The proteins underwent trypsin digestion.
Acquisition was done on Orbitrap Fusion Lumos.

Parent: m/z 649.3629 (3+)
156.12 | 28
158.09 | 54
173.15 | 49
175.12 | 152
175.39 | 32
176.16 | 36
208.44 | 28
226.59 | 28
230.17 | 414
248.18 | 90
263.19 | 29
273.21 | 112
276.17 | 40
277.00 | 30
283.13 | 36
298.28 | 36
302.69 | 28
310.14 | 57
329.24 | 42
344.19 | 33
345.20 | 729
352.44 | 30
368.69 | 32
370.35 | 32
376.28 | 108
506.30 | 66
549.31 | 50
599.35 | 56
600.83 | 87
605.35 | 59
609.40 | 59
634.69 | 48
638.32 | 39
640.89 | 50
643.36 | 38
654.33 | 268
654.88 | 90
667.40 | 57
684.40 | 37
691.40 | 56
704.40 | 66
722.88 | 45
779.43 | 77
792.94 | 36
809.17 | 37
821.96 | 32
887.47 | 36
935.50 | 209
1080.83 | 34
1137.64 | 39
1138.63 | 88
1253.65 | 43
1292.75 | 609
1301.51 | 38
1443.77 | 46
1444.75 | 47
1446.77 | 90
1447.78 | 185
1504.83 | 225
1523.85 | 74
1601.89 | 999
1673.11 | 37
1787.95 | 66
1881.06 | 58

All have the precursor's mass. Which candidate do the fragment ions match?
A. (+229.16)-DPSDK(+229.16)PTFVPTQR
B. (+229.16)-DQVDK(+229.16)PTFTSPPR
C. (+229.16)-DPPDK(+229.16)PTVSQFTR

C
Matched b and y fragment ions: 4 for A, 3 for B and 14 for C.

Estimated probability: 0.99
Fragment matches: 158.09: y1-NH3, 175.12: y1, 230.17: whole tag, 276.17: y2, 310.14: internal PPD, 345.20: b1, 506.30: b5^2, 605.35: b7^2, 638.32: y5, 643.36: precursor-H2O^3, 654.33: b4, 654.88: b8^2, 667.40: internal PPDK(+229.16), 704.40: y10^2, 792.94: y12-NH3^2, 935.50: y8, 1292.75: y9, 1504.83: y11, 1523.85: b10, 1601.89: y12